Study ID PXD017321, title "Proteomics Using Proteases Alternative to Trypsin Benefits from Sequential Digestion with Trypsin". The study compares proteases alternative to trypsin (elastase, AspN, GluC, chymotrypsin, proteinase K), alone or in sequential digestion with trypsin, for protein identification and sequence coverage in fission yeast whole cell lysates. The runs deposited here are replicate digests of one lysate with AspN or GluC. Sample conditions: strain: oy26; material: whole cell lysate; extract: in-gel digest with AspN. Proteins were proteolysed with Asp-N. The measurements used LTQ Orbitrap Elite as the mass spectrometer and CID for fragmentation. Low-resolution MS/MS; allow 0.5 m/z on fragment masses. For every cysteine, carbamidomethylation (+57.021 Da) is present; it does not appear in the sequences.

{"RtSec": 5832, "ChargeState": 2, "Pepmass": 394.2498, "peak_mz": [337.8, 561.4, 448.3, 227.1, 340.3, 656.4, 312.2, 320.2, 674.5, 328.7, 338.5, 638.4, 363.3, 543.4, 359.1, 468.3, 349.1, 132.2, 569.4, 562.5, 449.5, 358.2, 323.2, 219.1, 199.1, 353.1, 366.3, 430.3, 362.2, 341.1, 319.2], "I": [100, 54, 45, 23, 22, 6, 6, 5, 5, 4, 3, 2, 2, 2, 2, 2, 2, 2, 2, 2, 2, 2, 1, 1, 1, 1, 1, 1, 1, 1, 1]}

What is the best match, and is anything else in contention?
[Acetyl]-ALLKTSL - 0.95

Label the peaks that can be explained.
y3: 320.2
y4: 448.3
y5: 561.4
y6: 674.5
y6^2+: 337.8
b2: 227.1
b3: 340.3
y5-H2O: 543.4
b6-H2O: 638.4
a3: 312.2
y4 13C: 449.5
y5 13C: 562.5